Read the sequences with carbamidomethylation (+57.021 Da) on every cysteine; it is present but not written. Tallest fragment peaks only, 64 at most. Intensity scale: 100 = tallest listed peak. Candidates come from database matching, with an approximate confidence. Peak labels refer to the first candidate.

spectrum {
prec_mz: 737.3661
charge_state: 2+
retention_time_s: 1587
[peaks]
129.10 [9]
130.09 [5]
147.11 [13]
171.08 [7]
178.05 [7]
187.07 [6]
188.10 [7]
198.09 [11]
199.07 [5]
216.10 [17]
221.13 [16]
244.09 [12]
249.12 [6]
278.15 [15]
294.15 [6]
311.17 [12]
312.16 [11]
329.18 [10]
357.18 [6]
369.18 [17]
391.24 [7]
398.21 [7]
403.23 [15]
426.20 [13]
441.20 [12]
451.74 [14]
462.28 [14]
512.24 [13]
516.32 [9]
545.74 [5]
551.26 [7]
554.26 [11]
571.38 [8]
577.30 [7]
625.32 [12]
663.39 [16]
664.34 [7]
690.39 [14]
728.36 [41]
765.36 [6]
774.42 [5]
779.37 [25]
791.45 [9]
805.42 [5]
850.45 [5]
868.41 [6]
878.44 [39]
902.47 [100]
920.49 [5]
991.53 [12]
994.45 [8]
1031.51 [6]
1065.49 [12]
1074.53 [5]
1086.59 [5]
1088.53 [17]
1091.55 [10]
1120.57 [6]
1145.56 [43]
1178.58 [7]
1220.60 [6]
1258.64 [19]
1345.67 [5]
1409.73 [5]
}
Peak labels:
ion	m/z
y1-H2O	129.10
y1-NH3	130.09
y1	147.11
internal-GE	187.07
a2	188.10
b2-H2O	198.09
b2-NH3	199.07
b2	216.10
internal-GGE	244.09
y2	278.15
b3-H2O	311.17
b3-NH3	312.16
b3	329.18
internal-LGGE	357.18
b4-NH3	369.18
y3	391.24
b5-NH3	426.20
internal-PDLD	441.20
y8++	451.74
y4	462.28
internal-PDLDA	512.24
b6-H2O	554.26
y5	577.30
internal-PDLDAI	625.32
y6	690.39
p-H2O++	728.36
y7	805.42
y8	902.47
b10-H2O	994.45
y9	1031.51
b11-H2O	1065.49
y10	1088.53
y11	1145.56
b12-H2O	1178.58
y12	1258.64
y13	1345.67
Match: QSLGGEPDLDAIMK [99%]
Modifications: none | Precursor error: -0.3 ppm | Share of listed intensity explained: 67% | Cleavages seen: 13 of 13 | From protein: Hypothetical (Diheme) protein (KsCSTR_07890, Q1PZE6)

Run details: The sample comes from Candidatus Kuenenia stuttgartensis. Recorded for this sample: run type: fraction series; strain: CSTR1; material: cell extract; extract: size exclusion fraction F3 (0.5 mL); fraction: F3. Protein cleavage by trypsin. Peptides were fragmented with HCD and the spectra were recorded on Orbitrap Fusion.